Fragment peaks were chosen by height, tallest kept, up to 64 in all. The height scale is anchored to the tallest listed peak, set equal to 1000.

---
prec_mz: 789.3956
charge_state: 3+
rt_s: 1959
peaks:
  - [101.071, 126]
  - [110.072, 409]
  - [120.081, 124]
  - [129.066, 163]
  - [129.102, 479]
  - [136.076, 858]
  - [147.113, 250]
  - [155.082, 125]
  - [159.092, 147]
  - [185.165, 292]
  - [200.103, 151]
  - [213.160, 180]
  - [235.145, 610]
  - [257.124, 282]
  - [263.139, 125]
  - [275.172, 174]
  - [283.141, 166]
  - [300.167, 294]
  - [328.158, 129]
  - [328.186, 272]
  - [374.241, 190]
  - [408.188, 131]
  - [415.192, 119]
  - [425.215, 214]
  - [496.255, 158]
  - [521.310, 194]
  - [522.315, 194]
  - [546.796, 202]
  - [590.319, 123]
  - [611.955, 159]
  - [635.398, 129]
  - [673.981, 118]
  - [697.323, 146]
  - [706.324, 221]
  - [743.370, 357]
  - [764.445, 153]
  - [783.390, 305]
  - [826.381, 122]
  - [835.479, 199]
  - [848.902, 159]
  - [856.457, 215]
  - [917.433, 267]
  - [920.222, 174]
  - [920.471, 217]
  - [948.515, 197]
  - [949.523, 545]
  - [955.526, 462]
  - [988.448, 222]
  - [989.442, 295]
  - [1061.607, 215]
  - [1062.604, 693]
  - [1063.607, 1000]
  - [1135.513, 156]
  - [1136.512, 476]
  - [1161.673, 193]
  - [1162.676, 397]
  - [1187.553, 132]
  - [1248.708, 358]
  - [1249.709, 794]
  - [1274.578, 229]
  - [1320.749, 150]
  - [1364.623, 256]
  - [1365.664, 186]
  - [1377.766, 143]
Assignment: LRDSVGDIVHSWDSEHWLSK
Estimated confidence: low
Other possibilities: LRDSVGDIVHSWDSEHWISK, low
These differ only by I and L, which have the same mass.
Annotation (best match): 110.072 [Imm-H], 129.102 [y1-H2O], 147.113 [y1], 159.092 [Imm-W], 328.186 [int(DIV)], 546.796 [b10++], 590.319 [b11++], 697.323 [y11-H2O++], 706.324 [y11++], 743.370 [b7], 783.390 [prec-H2O+++], 848.902 [b15++], 856.457 [b8], 917.433 [b16++], 955.526 [b9], 1187.553 [y9], 1274.578 [y10]
Another precursor seems to contribute: GAAGASVLNAELFVQK [z=2] - 129.066 [b2], 200.103 [b3], 257.124 [b4], 275.172 [y2], 374.241 [y3], 415.192 [b6], 521.310 [y4], 948.515 [y8], 1061.607 [y9]

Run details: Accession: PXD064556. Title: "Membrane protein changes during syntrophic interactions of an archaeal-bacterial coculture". The study covers Nitratidesulfovibrio vulgaris str. Hildenborough and Methanococcus maripaludis S2. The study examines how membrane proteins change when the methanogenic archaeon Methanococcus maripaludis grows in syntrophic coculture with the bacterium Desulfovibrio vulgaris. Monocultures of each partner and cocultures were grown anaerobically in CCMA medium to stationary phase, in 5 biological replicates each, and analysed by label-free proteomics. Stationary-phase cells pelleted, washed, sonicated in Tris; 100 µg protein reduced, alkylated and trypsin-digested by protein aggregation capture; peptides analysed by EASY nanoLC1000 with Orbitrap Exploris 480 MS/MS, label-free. Sample details: treatment: monoculture; material: whole cells; medium: CCMA medium, anaerobic, 37 °C; time: stationary phase. The digesting enzyme was trypsin. Peptides were fragmented with HCD and the spectra were recorded on Orbitrap Exploris 480.